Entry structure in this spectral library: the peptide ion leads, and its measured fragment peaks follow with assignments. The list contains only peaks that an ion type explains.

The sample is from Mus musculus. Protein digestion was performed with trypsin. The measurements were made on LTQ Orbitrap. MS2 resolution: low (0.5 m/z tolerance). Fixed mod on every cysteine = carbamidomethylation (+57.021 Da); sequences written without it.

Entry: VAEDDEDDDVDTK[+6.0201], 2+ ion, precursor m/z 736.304
254.21 | 280 [y2]
369.21 | 290 [y3]
468.35 | 197 [y4]
530.26 | 123 [b5]
583.10 | 224 [y5]
641.32 | 151 [b6-H2O]
651.38 | 538 [y11++]
686.78 | 327 [y12++]
698.15 | 319 [y6]
774.31 | 104 [b7]
813.28 | 604 [y7]
889.18 | 115 [b8]
942.43 | 591 [y8]
1057.40 | 266 [y9]
1103.33 | 272 [b10]
1172.29 | 1000 [y10]
1173.32 | 125 [y10 iso1]
1218.22 | 631 [b11]
1219.27 | 158 [b11 iso1]
1283.39 | 169 [y11-H2O]
1301.36 | 560 [y11]
Chance of being right: 0.99

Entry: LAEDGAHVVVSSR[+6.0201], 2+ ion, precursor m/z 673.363
268.19 | 80 [y2]
355.21 | 352 [y3]
395.40 | 161 [y7++]
429.18 | 204 [b4]
454.25 | 512 [y4]
455.35 | 47 [y4 iso1]
459.36 | 510 [y9++]
516.85 | 565 [y10++]
529.31 | 90 [a6]
539.18 | 55 [b6-H2O]
553.29 | 958 [y5]
554.38 | 105 [y5 iso1]
557.38 | 71 [b6]
581.39 | 635 [y11++]
616.99 | 549 [y12++]
652.40 | 671 [y6]
653.47 | 48 [y6 iso1]
664.31 | 722 [parent-H2O++]
694.25 | 277 [b7]
695.22 | 42 [b7 iso1]
775.31 | 75 [b8-H2O]
789.43 | 1000 [y7]
790.47 | 142 [y7 iso1]
793.26 | 523 [b8]
794.43 | 73 [b8 iso1]
860.48 | 108 [y8]
874.32 | 76 [b9-H2O]
892.45 | 404 [b9]
893.52 | 65 [b9 iso1]
917.46 | 639 [y9]
918.49 | 129 [y9 iso1]
973.41 | 44 [b10-H2O]
991.38 | 383 [b10]
992.41 | 118 [b10 iso1]
1032.59 | 227 [y10]
1161.45 | 103 [y11]
1162.37 | 54 [y11 iso1]
Chance of being right: 0.99